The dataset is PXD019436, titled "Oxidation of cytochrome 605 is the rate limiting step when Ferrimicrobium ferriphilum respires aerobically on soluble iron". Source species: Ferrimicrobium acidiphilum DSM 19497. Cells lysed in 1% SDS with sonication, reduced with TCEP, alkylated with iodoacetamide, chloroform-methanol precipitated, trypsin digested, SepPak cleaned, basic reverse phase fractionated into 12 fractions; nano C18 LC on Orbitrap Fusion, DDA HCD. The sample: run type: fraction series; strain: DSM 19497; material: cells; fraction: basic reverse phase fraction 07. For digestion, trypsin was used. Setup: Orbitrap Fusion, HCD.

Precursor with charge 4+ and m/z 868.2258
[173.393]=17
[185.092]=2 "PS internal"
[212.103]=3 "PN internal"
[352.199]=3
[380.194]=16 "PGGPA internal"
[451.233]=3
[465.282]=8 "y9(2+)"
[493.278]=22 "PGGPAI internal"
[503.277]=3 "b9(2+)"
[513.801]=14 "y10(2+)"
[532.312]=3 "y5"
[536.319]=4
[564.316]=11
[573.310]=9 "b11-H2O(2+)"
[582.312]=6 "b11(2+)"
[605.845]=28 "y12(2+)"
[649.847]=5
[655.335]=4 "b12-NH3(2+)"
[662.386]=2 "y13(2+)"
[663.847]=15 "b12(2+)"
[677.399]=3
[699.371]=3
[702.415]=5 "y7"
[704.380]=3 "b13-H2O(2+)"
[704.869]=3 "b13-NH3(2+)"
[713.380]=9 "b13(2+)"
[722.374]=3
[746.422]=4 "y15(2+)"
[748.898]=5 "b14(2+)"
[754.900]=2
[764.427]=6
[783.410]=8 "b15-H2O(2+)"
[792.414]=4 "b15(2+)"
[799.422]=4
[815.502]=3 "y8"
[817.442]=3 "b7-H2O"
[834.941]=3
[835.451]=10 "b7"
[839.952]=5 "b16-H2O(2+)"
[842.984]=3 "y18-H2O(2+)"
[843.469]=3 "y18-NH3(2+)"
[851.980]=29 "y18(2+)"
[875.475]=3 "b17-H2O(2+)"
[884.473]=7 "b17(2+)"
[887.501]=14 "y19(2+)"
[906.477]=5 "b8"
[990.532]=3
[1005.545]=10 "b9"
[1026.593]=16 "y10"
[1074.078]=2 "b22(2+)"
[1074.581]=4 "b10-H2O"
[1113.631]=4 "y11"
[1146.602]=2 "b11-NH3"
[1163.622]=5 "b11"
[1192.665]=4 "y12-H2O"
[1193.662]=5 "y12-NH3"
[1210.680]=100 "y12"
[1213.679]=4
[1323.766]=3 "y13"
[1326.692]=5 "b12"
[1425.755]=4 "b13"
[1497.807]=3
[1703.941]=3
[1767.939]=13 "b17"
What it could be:
* LSHQQQLAVSAYVASLAPGGPAIPSPNLGLANLSK (confidence 99%)
Theoretical neutral mass: 3468.8729 Da
Precursor error: +0.3 ppm
Cleavages seen: 19 of 34
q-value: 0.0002
Source protein: Menaquinol-cytochrome c reductase cytochrome c subunit (qcrC, A0A0D8FWD7)
Position in protein: 138-172
Precursor neutral mass: 3468.874 Da